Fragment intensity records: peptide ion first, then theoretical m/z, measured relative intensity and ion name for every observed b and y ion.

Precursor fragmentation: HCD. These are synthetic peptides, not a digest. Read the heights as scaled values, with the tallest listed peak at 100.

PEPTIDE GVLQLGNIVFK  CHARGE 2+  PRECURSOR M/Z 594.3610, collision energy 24
Mz 147.113 Int 9 = y1
Mz 157.097 Int 13 = b2
Mz 270.181 Int 28 = b3
Mz 294.181 Int 21 = y2
Mz 393.250 Int 12 = y3
Mz 398.240 Int 20 = b4
Mz 459.774 Int 18 = y8²⁺
Mz 506.334 Int 4 = y4
Mz 511.324 Int 27 = b5
Mz 516.316 Int 76 = y9²⁺
Mz 568.345 Int 3 = b6
Mz 620.377 Int 7 = y5
Mz 677.398 Int 100 = y6
Mz 682.388 Int 1 = b7
Mz 790.482 Int 79 = y7
Mz 795.472 Int 4 = b8
Mz 894.541 Int 6 = b9
Mz 918.541 Int 39 = y8
Mz 1031.625 Int 14 = y9
Mz 1041.609 Int 4 = b10

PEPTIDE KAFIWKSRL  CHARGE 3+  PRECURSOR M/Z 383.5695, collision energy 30
Mz 200.139 Int 2 = b2
Mz 252.169 Int 6 = y4²⁺
Mz 288.203 Int 4 = y2
Mz 345.208 Int 20 = y5²⁺
Mz 347.208 Int 7 = b3
Mz 375.235 Int 100 = y3
Mz 401.750 Int 23 = y6²⁺
Mz 460.292 Int 13 = b4
Mz 475.285 Int 24 = y7²⁺
Mz 503.330 Int 91 = y4
Mz 510.803 Int 75 = y8²⁺
Mz 646.371 Int 2 = b5
Mz 689.409 Int 67 = y5
Mz 802.493 Int 20 = y6

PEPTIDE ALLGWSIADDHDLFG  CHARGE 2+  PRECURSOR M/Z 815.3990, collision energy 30
Mz 185.128 Int 100 = b2
Mz 223.108 Int 24 = y2
Mz 298.213 Int 15 = b3
Mz 355.234 Int 29 = b4
Mz 541.313 Int 10 = b5
Mz 588.278 Int 20 = y5
Mz 628.345 Int 4 = b6
Mz 703.305 Int 11 = y6
Mz 818.332 Int 14 = y7
Mz 889.369 Int 38 = y8
Mz 1002.453 Int 19 = y9
Mz 1089.485 Int 55 = y10
Mz 1275.564 Int 13 = y11
Mz 1294.606 Int 4 = b12
Mz 1332.585 Int 33 = y12
Mz 1407.690 Int 5 = b13
Mz 1445.670 Int 12 = y13

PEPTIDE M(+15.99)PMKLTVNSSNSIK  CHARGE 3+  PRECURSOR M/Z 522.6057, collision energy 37
Mz 147.113 Int 100 = y1
Mz 245.095 Int 43 = b2
Mz 260.197 Int 27 = y2
Mz 347.229 Int 27 = y3
Mz 548.304 Int 44 = y5
Mz 635.336 Int 78 = y6
Mz 749.379 Int 94 = y7
Mz 848.447 Int 14 = y8
Mz 949.495 Int 56 = y9
Mz 1062.579 Int 44 = y10
Mz 1190.674 Int 15 = y11

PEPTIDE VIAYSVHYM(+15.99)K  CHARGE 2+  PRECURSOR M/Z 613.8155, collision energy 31
Mz 147.113 Int 4 = y1
Mz 213.160 Int 63 = b2
Mz 284.197 Int 20 = b3
Mz 294.148 Int 6 = y2
Mz 390.689 Int 4 = y6²⁺
Mz 457.212 Int 13 = y3
Mz 472.221 Int 12 = y7²⁺
Mz 507.739 Int 23 = y8²⁺
Mz 564.281 Int 14 = y9²⁺
Mz 594.270 Int 24 = y4
Mz 693.339 Int 14 = y5
Mz 770.420 Int 2 = b7
Mz 780.371 Int 32 = y6
Mz 943.434 Int 33 = y7
Mz 1014.471 Int 100 = y8
Mz 1127.555 Int 6 = y9

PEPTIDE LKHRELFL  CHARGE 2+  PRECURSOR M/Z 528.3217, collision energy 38
Mz 132.102 Int 9 = y1
Mz 242.186 Int 6 = b2
Mz 279.170 Int 13 = y2
Mz 332.698 Int 10 = b5²⁺
Mz 389.240 Int 10 = b6²⁺
Mz 407.732 Int 13 = y6²⁺
Mz 462.774 Int 7 = b7²⁺
Mz 471.780 Int 14 = y7²⁺
Mz 535.346 Int 3 = b4
Mz 664.389 Int 17 = b5
Mz 677.398 Int 18 = y5
Mz 777.473 Int 12 = b6
Mz 814.457 Int 100 = y6
Mz 924.541 Int 5 = b7
Mz 942.552 Int 16 = y7

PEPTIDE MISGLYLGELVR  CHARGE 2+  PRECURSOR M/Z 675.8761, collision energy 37
Mz 175.119 Int 26 = y1
Mz 245.132 Int 19 = b2
Mz 274.187 Int 4 = y2
Mz 332.164 Int 5 = b3
Mz 387.271 Int 13 = y3
Mz 389.185 Int 5 = b4
Mz 502.269 Int 1 = b5
Mz 516.314 Int 5 = y4
Mz 573.336 Int 36 = y5
Mz 686.420 Int 34 = y6
Mz 849.483 Int 55 = y7
Mz 962.567 Int 9 = y8
Mz 1019.588 Int 23 = y9
Mz 1106.620 Int 100 = y10
Mz 1219.704 Int 5 = y11